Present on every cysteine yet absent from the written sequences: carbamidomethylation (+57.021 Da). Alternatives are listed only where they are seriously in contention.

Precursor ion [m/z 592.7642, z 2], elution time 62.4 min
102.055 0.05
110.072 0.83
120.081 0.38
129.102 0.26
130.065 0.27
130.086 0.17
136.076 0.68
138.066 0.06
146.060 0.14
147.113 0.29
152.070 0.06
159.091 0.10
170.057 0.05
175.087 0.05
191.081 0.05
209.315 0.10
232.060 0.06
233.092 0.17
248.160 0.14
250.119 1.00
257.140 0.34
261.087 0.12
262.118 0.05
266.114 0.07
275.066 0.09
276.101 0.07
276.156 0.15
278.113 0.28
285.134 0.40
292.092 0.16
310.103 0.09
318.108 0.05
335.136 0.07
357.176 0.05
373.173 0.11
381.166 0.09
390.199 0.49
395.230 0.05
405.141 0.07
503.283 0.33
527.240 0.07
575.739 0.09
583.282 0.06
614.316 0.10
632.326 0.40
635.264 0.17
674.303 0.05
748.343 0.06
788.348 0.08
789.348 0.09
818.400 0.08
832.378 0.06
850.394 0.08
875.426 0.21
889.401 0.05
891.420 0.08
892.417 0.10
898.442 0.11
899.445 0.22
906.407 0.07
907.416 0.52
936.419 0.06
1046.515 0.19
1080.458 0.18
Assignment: NYGW[+31.9898]EINEK (strong, 90%)
Modifications: dioxidation on W4
Calculated monoisotopic mass: 1183.5146 Da
Explained intensity: 49%
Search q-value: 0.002
Observed mass: 1183.514 Da
Peaks accounted for: 147.113 -> y(1), 276.156 -> y(2), 390.199 -> y(3), 503.283 -> y(4), 632.326 -> y(5), 850.394 -> y(6), 907.416 -> y(7), 278.113 -> b(2), 335.136 -> b(3), 129.102 -> y(1)-H2O, 130.086 -> y(1)-NH3, 373.173 -> y(3)-NH3, 614.316 -> y(5)-H2O, 832.378 -> y(6)-H2O, 889.401 -> y(7)-H2O, 261.087 -> b(2)-NH3, 318.108 -> b(3)-NH3, 250.119 -> a(2), 357.176 -> internal EIN, 405.141 -> internal GW[+31.9898]E, 102.055 -> imm(E), 136.076 -> imm(Y), 159.091 -> imm(W)

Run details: Species: Arabidopsis thaliana. Conditions of this sample: strain: Columbia-0; genotype: wild type. Digested with trypsin. Acquisition details: instrument Q Exactive HF, fragmentation HCD.